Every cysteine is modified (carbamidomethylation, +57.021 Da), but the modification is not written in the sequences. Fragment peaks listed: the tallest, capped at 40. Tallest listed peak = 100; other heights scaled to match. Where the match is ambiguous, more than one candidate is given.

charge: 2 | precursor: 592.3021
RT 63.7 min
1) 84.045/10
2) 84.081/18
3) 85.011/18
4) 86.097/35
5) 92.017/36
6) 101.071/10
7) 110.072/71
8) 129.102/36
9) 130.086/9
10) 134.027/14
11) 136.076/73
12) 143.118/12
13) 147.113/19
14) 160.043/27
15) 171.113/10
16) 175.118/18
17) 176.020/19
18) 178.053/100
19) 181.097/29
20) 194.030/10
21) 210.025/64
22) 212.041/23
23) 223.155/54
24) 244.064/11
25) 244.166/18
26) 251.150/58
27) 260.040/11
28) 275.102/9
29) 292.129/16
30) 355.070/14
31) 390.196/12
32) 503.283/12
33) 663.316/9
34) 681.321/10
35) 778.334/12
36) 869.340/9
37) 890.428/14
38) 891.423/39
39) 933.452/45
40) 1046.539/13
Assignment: HLSVEDLNEK
Match confidence: 0.99
Other possibilities: none close
Chemical formula: C50H82N14O19
Precursor error: +1.3 ppm
Share of listed intensity explained: 44%
Measured neutral mass: 1182.590 Da
Fragment ions:
  147.113 y1
  390.196 y3
  503.283 y4
  933.452 y8
  1046.539 y9
  251.150 b2
  681.321 b6
  129.102 y1-H2O
  130.086 y1-NH3
  663.316 b6-H2O
  891.423 b8-NH3
  223.155 a2
  84.045 imm. E-H2O
  84.081 imm. K-NH3
  86.097 imm. L/I
  110.072 imm. H

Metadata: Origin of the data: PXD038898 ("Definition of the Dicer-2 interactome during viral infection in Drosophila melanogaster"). The biological material was derived from Drosophila melanogaster. Sample details: material: whole adult flies; extract: anti-GFP immunoprecipitate. Digestion enzyme: trypsin. Instrument used: Q Exactive.